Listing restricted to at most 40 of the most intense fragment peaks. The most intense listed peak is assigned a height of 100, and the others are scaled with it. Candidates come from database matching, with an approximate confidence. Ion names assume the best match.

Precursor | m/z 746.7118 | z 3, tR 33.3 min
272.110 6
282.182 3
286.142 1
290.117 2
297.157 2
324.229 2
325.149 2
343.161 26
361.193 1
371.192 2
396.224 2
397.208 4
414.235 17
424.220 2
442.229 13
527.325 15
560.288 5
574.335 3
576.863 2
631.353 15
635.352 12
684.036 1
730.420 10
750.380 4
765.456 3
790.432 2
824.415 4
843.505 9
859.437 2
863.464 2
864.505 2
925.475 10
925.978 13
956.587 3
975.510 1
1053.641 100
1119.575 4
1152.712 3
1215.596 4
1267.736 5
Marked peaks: 635.352 [y5+], 750.380 [y6+ +D], 863.464 [y7+ +L], 925.475 [y15++], 290.117 [b3+ +GTM], 272.110 [b3-H2O+], 925.978 [y15++ isotope]
Call: GTMVPVRDYLDQLDPSYLR, probability 90%
Elemental formula: C99H156N26O31S
Calculated mass: 2237.1151 Da
Mass error: -0.7 ppm
Matched intensity: 15%
Backbone bonds with an ion: 5 of 18
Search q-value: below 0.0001
Protein's organism: Myxococcus xanthus
Observed mass: 2237.114 Da

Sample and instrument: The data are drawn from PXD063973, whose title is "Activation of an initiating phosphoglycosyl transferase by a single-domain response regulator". The origin of the sample is Myxococcus xanthus DK 1622. For digestion, trypsin was used. Measured on Orbitrap Exploris 480 (HCD).